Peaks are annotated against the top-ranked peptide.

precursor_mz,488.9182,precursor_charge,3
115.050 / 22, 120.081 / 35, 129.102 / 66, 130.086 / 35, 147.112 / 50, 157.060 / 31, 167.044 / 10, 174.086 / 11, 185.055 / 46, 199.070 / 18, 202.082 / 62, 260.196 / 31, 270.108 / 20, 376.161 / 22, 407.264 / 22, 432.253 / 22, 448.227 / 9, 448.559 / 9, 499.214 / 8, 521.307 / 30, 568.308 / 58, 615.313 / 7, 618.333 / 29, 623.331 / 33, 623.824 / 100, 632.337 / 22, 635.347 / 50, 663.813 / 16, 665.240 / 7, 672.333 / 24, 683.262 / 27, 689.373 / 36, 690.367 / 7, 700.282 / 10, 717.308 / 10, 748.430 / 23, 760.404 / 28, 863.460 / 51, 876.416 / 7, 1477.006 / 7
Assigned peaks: {"y1+": 147.11, "y2+": 260.20, "y3+": 407.26, "y4+": 521.31, "y5+": 635.35, "y6+": 748.43, "y7+": 863.46, "y10++": 568.31, "y11++": 632.34, "b2+": 202.08, "b7+": 717.31, "y1-H2O+": 129.10, "y1-NH3+": 130.09, "y11-H2O++": 623.33, "y11-NH3++": 623.82, "b2-NH3+": 185.06, "b7-NH3+": 700.28, "a2+": 174.09, "int NNF": 376.16, "F immonium": 120.08}
Match: SNQGSKDLNNFIK
Conf.: 0.99
Modifications: none | Calculated monoisotopic mass: 1463.7369 Da | Taxon: Homo sapiens | Measured neutral mass: 1463.733 Da | Order taken from the database: S1-N2, G4-K6

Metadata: This one is from Homo sapiens. Protease used: trypsin. The fragments were produced by HCD.